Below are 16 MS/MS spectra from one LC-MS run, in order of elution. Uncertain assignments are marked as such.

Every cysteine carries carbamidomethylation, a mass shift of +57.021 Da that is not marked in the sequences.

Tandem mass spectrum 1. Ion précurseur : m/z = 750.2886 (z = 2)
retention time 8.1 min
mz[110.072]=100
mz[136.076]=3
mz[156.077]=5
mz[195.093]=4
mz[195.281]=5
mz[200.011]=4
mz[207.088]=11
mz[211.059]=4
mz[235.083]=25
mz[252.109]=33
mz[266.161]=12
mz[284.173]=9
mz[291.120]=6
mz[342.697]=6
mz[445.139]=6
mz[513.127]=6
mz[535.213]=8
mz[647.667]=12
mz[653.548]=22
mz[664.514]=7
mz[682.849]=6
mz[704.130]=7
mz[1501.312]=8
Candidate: unassigned

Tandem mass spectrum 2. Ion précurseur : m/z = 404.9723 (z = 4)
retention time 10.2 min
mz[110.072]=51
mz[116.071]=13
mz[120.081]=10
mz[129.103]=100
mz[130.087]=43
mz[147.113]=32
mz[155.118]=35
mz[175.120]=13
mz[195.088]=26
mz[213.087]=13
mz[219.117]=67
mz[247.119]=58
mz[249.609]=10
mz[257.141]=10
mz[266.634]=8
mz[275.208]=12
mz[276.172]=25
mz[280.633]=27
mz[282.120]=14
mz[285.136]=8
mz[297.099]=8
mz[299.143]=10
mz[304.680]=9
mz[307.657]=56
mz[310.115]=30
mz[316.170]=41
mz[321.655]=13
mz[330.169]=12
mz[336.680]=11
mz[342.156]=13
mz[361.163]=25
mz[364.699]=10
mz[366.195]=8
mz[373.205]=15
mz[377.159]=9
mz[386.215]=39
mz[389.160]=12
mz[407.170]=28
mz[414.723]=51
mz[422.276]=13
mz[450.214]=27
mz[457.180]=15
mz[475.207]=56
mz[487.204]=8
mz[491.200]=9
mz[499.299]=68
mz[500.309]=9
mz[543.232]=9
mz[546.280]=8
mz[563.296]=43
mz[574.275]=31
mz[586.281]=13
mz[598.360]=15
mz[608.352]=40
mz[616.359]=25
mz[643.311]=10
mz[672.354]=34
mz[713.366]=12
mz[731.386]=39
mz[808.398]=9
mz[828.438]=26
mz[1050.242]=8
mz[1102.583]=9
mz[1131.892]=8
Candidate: none found

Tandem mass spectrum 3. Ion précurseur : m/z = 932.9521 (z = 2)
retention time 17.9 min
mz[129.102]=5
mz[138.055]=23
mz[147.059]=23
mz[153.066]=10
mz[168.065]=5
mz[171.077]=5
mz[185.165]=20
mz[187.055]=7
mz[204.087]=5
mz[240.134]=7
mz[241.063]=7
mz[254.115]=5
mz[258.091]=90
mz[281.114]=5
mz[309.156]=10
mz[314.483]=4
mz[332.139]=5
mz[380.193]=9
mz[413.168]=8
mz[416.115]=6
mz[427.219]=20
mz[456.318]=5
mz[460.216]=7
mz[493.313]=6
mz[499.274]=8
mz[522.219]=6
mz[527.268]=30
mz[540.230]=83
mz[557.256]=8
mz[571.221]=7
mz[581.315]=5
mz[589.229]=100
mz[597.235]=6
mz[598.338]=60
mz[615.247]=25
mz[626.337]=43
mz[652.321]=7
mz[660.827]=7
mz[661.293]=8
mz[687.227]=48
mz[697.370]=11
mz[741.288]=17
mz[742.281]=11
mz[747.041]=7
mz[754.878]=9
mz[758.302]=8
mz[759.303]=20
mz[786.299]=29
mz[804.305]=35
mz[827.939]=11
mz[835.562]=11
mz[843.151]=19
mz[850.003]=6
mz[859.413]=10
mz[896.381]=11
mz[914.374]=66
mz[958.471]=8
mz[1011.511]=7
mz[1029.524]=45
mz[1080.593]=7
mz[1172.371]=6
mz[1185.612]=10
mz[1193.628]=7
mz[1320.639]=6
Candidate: no confident match

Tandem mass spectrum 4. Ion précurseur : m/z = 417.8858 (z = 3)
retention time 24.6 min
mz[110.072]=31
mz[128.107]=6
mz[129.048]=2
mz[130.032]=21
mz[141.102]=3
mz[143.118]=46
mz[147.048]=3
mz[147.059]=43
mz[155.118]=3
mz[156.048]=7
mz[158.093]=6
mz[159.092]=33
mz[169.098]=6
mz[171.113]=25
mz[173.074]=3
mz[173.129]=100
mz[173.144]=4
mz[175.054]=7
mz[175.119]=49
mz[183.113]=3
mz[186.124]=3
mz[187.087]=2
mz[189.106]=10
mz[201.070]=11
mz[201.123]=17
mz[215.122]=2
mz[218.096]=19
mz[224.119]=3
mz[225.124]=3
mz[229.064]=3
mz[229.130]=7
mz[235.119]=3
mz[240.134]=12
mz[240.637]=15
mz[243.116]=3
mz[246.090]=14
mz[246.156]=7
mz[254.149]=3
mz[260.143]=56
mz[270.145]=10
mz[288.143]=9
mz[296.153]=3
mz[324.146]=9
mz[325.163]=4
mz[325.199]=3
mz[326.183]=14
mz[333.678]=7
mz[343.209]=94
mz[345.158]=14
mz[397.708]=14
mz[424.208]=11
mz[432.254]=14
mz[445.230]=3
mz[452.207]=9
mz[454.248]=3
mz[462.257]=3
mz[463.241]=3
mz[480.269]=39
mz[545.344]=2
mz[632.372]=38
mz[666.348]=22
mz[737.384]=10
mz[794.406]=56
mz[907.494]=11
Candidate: unassigned

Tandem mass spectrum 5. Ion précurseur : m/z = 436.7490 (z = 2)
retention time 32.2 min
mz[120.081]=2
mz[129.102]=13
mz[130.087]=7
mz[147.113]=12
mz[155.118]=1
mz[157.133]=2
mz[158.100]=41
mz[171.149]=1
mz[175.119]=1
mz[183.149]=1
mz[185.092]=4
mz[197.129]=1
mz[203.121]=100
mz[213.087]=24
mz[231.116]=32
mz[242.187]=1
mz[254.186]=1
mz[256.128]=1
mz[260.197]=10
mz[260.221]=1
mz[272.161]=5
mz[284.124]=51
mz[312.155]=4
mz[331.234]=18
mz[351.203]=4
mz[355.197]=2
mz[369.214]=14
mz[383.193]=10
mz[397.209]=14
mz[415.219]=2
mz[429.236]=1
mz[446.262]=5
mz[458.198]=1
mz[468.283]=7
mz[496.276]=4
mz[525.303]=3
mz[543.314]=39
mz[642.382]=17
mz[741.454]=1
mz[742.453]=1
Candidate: MVVPDALK
ID confidence: 0.99
Explained intensity: 81%
Residues whose order the peaks leave open: none
Interpreted peaks: 147.113 y1 +K; 260.197 y2 +L; 331.234 y3 +A; 446.262 y4 +D; 543.314 y5 +P; 272.161 y5(2+); 642.382 y6 +V; 741.454 y7 +V; 231.116 b2 +MV; 129.102 y1-H2O; 130.087 y1-NH3; 242.187 y2-H2O; 429.236 y4-NH3; 525.303 y5-H2O; 203.121 a2; 185.092 int(PD-CO); 197.129 int(VP); 213.087 int(PD); 284.124 int(PDA); 312.155 int(VPD); 383.193 int(VPDA); 397.209 int(PDAL)

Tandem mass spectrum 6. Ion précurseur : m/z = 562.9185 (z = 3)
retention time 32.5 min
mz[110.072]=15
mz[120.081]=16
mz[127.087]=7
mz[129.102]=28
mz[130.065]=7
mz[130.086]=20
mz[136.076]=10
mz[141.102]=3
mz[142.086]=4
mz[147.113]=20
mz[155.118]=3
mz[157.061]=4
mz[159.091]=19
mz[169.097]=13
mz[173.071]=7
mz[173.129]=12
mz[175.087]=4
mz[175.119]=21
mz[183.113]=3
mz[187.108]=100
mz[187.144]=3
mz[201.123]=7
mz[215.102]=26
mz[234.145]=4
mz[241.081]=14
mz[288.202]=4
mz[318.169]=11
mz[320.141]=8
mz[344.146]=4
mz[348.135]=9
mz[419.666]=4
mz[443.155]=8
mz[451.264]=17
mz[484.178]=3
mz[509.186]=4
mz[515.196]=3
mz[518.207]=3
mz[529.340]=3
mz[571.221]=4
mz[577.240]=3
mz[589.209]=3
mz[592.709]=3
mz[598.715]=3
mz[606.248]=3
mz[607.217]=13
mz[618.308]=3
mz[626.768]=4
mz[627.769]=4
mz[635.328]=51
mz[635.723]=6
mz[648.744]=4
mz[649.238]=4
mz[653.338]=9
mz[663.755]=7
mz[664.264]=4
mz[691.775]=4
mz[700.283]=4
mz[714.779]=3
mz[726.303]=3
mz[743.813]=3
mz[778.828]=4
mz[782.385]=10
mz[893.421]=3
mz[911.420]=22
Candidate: unknown

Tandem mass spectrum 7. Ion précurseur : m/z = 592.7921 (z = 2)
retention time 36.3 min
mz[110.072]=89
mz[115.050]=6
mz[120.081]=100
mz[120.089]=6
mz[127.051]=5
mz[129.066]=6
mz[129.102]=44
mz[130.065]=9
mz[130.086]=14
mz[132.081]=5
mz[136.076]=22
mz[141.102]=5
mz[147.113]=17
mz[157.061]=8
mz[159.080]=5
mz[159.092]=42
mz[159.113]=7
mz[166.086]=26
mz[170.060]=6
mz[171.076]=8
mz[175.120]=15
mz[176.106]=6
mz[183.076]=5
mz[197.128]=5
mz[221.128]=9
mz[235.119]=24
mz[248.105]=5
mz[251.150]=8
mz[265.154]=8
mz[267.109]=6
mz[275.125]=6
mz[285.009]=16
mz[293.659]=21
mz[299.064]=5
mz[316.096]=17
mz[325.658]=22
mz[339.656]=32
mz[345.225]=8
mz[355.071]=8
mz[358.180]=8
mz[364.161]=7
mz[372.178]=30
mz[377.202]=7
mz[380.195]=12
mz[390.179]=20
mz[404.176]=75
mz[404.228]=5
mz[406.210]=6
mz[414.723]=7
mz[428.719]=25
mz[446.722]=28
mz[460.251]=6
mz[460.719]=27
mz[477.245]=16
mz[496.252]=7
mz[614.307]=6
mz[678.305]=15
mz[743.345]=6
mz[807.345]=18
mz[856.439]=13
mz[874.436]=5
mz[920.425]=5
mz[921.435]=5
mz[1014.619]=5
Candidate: (pyro)-QGM(ox)KPHELVF
ID confidence: 0.90
Explained intensity: 49%
Residues whose order the peaks leave open: Q1-M3, K4-H6
Interpreted peaks: 166.086 y1 +F; 265.154 y2 +V; 316.096 b3 +(pyro)-QGM(ox); 678.305 b6 +KPH; 339.656 b6(2+); 807.345 b7 +E; 404.176 b7(2+); 920.425 b8 +L; 460.719 b8(2+); 380.195 b4-CH4SO; 477.245 b5-CH4SO; 614.307 b6-CH4SO; 743.345 b7-CH4SO; 235.119 int(PH); 267.109 int(HE); 364.161 int(PHE); 110.072 immonium H; 120.081 immonium F; 921.435 b8 M+1

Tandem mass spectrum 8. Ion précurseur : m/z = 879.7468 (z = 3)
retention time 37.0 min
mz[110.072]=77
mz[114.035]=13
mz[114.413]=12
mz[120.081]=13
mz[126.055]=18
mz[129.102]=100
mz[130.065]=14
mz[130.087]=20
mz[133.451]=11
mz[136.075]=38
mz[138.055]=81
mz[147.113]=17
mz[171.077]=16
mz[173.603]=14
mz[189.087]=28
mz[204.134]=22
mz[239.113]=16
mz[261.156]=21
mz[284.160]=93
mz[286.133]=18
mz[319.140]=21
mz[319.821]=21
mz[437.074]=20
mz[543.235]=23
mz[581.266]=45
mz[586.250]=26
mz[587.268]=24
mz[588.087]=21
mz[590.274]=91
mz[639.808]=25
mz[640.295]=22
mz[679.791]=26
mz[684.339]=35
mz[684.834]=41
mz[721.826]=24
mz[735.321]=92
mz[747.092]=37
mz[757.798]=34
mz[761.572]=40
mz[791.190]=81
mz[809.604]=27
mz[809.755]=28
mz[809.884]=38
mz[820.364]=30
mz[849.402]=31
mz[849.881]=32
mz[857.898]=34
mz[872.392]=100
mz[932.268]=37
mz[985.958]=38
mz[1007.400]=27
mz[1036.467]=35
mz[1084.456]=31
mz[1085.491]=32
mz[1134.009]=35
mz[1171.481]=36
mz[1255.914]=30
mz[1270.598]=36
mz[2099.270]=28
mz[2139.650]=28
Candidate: unassigned

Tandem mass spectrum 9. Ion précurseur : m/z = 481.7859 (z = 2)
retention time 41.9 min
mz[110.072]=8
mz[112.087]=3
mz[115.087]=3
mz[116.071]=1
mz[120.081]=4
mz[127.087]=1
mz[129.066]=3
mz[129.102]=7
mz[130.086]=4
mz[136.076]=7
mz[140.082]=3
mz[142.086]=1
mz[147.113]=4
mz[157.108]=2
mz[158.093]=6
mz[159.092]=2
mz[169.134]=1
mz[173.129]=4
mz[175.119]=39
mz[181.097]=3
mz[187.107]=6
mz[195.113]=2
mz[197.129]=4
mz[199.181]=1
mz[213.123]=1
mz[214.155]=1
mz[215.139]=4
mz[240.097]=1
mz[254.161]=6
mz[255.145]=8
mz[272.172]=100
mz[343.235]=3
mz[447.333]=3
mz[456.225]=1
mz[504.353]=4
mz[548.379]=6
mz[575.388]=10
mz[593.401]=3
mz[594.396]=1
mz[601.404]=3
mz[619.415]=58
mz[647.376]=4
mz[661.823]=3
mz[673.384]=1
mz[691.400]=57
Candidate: no peptide assigned

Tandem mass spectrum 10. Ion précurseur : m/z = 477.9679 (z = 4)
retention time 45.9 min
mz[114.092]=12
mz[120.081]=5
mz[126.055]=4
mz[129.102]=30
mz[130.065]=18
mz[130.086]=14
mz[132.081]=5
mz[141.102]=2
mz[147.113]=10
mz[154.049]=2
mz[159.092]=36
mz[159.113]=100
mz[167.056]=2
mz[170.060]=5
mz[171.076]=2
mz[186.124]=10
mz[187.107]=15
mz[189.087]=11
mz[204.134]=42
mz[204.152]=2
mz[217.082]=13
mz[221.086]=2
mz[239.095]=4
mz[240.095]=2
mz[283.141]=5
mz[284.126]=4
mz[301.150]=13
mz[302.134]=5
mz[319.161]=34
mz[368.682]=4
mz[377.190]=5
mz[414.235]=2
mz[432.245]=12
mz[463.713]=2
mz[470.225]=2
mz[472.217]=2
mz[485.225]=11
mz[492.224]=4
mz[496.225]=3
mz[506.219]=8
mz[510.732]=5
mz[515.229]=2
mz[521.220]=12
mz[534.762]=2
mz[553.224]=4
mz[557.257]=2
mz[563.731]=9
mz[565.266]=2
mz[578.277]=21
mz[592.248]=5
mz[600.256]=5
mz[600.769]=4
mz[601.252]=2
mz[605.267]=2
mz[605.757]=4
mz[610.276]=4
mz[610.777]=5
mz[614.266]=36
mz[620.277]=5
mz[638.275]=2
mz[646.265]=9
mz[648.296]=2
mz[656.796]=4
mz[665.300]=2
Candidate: unassigned

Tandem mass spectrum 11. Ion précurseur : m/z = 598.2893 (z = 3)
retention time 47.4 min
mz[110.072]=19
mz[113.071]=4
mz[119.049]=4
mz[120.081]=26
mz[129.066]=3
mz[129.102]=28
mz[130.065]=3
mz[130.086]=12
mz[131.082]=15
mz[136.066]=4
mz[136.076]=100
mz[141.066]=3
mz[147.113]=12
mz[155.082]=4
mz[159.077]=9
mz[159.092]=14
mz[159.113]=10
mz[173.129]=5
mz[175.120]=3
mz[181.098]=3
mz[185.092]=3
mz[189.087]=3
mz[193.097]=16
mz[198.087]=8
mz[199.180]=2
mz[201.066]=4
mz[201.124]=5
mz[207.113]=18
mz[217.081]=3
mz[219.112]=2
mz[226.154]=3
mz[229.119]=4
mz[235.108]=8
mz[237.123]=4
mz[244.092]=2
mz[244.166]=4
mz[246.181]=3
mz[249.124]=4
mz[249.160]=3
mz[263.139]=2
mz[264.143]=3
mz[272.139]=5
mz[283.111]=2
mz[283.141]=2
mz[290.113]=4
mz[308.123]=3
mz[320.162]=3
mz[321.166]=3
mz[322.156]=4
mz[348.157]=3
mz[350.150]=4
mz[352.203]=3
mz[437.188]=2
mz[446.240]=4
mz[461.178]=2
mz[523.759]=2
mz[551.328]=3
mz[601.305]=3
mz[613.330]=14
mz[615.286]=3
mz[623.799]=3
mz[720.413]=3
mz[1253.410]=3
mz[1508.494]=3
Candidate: unidentified

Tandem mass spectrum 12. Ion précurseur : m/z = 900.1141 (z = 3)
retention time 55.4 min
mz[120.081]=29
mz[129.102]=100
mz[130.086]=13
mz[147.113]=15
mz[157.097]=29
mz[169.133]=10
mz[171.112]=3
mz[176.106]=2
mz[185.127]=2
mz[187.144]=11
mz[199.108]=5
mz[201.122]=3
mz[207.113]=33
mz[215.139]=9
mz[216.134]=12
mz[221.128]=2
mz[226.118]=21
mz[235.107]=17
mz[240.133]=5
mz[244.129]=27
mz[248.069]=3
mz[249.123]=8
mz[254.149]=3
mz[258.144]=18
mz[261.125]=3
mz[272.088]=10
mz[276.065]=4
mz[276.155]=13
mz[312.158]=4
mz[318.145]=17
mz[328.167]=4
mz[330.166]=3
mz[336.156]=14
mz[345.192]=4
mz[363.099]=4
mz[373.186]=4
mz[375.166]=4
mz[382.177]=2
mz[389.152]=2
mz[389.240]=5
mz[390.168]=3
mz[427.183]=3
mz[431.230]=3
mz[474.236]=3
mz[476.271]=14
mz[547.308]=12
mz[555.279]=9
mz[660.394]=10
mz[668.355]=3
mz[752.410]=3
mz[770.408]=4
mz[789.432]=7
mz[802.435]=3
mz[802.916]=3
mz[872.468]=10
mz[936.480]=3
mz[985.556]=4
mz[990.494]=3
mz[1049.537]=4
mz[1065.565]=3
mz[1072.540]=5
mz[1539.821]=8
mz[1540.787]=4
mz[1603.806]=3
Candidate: GVSFTIDCSKPVDDKIM(ox)EIASLEK
ID confidence: 0.99
Explained intensity: 84%
Residues whose order the peaks leave open: G1-V2, F4-M17
Interpreted peaks: 147.113 y1 +K; 276.155 y2 +E; 389.240 y3 +L; 476.271 y4 +S; 547.308 y5 +A; 660.394 y6 +I; 789.432 y7 +E; 157.097 b2 +GV; 244.129 b3 +S; 130.086 y1-NH3; 258.144 y2-H2O; 872.468 y8-CH4SO; 985.556 y9-CH4SO; 1539.821 y14-CH4SO; 226.118 b3-H2O; 373.186 b4-H2O; 474.236 b5-H2O; 129.102 a2; 216.134 a3; 185.127 int(IA); 187.144 int(TI-CO); 201.122 int(SL); 207.113 int(SF-CO); 215.139 int(TI); 221.128 int(FT-CO); 235.107 int(SF); 248.069 int(CS); 249.123 int(FT); 261.125 int(IM(ox)); 276.065 int(DC); 312.158 int(PVD); 318.145 int(SFT-H2O); 330.166 int(TID); 336.156 int(SFT); 363.099 int(DCS); 390.168 int(IM(ox)E); 427.183 int(PVDD); 555.279 int(PVDDK); 120.081 immonium F

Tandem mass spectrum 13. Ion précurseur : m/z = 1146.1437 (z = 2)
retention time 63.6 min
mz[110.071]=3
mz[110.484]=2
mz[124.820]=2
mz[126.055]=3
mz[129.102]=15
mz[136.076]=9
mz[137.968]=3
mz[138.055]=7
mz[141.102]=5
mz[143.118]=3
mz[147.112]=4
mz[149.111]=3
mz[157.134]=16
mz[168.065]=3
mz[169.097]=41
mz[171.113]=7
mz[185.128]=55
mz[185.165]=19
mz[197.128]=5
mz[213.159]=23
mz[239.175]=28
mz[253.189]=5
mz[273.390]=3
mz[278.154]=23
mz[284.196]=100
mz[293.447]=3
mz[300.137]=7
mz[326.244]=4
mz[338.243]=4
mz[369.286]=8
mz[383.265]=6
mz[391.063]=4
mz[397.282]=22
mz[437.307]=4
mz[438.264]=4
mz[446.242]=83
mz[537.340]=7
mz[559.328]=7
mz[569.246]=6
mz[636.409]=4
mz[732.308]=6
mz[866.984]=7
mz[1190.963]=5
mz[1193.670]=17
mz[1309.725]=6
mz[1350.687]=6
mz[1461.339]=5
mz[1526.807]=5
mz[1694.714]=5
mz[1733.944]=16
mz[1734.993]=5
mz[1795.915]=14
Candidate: IAVLVGTITDDLRVHEIPAMK
ID confidence: 0.90
Explained intensity: 74%
Residues whose order the peaks leave open: I1-A2, G6-D11, L12-E16, P18-A19
Interpreted peaks: 147.112 y1 +K; 278.154 y2 +M; 446.242 y4 +PA; 559.328 y5 +I; 1193.670 y10; 1795.915 y16; 185.128 b2 +IA; 284.196 b3 +V; 397.282 b4 +L; 866.984 b16(2+); 129.102 y1-H2O; 636.409 b7-H2O; 157.134 a2; 369.286 a4; 141.102 int(PA-CO); 143.118 int(AV-CO); 169.097 int(PA); 171.113 int(AV); 185.165 int(VL-CO); 213.159 int(VL); 300.137 int(PAM); 383.265 int(AVLV); 110.071 immonium H

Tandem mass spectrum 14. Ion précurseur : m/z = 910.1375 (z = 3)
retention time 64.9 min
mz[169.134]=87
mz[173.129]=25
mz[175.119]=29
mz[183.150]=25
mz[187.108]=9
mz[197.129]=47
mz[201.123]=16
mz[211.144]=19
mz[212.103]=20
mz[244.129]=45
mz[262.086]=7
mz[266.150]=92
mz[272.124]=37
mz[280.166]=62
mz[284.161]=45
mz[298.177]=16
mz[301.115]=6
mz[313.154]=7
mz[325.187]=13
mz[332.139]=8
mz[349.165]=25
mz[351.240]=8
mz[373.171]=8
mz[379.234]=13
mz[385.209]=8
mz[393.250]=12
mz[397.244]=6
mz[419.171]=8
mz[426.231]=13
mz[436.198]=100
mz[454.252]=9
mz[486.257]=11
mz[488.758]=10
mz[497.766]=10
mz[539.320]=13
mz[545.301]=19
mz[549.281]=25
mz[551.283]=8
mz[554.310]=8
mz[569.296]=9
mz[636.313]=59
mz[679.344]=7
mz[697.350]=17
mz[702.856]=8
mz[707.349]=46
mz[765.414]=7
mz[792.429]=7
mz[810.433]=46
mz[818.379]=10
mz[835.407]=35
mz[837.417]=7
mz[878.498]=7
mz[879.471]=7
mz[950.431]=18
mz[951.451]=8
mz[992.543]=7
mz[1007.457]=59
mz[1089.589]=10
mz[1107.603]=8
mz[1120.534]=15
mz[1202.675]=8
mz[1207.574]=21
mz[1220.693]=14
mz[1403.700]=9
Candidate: unknown

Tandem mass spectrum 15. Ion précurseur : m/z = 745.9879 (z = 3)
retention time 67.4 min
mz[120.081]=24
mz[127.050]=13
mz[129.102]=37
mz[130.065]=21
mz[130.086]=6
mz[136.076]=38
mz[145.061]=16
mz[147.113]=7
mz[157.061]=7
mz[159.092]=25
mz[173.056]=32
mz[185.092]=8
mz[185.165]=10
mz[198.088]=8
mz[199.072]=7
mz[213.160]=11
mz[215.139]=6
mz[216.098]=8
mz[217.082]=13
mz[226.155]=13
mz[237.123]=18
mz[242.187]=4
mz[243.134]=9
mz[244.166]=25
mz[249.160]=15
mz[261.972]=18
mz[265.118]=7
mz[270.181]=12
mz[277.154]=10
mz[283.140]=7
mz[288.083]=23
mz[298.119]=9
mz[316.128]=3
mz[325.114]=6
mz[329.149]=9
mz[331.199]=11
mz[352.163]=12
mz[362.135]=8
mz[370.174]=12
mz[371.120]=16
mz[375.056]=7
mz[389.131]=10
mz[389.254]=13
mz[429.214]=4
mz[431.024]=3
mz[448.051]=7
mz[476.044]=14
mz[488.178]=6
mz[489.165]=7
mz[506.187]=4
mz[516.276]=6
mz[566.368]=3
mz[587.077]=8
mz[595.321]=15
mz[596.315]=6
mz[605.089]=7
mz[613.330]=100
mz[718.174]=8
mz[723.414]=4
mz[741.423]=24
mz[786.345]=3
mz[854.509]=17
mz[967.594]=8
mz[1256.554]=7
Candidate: no confident match

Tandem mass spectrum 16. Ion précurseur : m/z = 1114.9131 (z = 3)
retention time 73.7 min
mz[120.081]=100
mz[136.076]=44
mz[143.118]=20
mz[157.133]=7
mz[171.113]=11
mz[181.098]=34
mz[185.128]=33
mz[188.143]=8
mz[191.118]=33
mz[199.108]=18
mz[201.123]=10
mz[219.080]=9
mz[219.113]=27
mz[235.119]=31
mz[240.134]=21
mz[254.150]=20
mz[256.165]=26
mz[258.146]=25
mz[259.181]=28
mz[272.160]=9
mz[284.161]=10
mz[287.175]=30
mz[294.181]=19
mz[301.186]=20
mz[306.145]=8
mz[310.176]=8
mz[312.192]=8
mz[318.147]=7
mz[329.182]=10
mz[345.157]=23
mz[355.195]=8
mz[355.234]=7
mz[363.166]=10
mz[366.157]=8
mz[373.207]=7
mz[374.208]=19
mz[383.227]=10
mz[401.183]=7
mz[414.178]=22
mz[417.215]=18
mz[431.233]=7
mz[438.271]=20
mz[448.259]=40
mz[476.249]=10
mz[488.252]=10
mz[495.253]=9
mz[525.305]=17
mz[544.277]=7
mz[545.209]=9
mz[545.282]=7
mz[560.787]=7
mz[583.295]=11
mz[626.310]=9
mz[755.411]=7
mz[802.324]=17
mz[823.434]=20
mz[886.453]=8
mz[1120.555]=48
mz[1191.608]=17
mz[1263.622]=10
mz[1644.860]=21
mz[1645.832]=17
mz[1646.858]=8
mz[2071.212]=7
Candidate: FASGISMVTSLALAVSYPTLAAAPHMFINAYK
ID confidence: 0.90
Explained intensity: 57%
Residues whose order the peaks leave open: F1-A2, S6-Y17, P18-A22, P24-H25, F27-I28, N29-A30, Y31-K32
Interpreted peaks: 310.176 y2 +YK; 495.253 y4 +NA; 755.411 y6 +FI; 886.453 y7 +M; 1120.555 y9 +PH; 560.787 y9(2+); 1191.608 y10 +A; 1644.860 y15; 219.113 b2 +FA; 306.145 b3 +S; 363.166 b4 +G; 476.249 b5 +I; 345.157 b4-H2O; 545.282 b6-H2O; 191.118 a2; 448.259 a5; 240.134 int(AAP); 254.150 int(SLA-H2O); 256.165 int(ALA); 258.146 int(SGI); 272.160 int(SLA); 294.181 int(PTL-H2O); 312.192 int(PTL); 318.147 int(SMV); 329.182 int(ASGI); 355.234 int(ALAV); 366.157 int(PHM); 373.207 int(TSLA); 383.227 int(PTLA); 431.233 int(ISMV); 525.305 int(PTLAAA); 626.310 int(PHMFI); 120.081 immonium F; 136.076 immonium Y

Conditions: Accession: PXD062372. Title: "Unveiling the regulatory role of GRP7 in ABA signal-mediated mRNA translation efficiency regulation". The analysed material came from Arabidopsis thaliana. Anti-FLAG immunoprecipitation from three-day-old seedlings; elution in SDS buffer, Coomassie gel, in-gel DTT reduction, iodoacetamide alkylation, trypsin digestion, acetonitrile peptide extraction; nanoLC-MS/MS on Q Exactive. Conditions of this sample: material: seedlings, 3 days old; strain: Col-0; genotype: pACTIN2::FLAG-eL18y transgenic; extract: anti-FLAG immunoprecipitate; method: in-gel digest, nanoLC-MS/MS Q Exactive. The digestion used trypsin. Fragmentation method: HCD.